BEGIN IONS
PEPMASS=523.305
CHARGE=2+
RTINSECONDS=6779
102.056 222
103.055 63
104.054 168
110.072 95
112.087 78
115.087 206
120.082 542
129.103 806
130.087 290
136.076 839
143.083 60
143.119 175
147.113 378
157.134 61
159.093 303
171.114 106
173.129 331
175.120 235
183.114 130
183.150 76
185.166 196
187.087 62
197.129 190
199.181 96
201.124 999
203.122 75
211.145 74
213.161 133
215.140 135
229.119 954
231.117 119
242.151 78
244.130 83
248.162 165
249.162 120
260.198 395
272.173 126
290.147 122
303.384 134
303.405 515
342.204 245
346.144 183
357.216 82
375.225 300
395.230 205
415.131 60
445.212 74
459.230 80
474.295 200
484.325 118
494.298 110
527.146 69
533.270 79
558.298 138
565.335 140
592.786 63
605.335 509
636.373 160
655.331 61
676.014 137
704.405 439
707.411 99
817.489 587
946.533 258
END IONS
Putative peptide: VELVMVDLK, very high, 99%
Modified residues: none | Bond coverage: 8 of 8
Ions assigned: 102.06 [immonium E], 104.05 [immonium M], 129.10 [y1-18], 130.09 [y1-17], 147.11 [y1], 185.17 [int. LV-28], 201.12 [a2], 203.12 [int. VM-28], 213.16 [int. LV], 229.12 [b2], 231.12 [int. VM], 260.20 [y2], 342.20 [b3], 346.14 [int. MVD], 357.22 [y3-18], 375.23 [y3], 445.21 [int. VMVD], 459.23 [int. MVDL], 474.30 [y4], 605.34 [y5], 704.41 [y6], 817.49 [y7], 946.53 [y8]

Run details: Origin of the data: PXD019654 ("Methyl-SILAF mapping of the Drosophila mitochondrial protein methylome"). Sampled organism(s): Drosophila melanogaster. The peptides come from proteins digested with trypsin. Acquired with HCD fragmentation.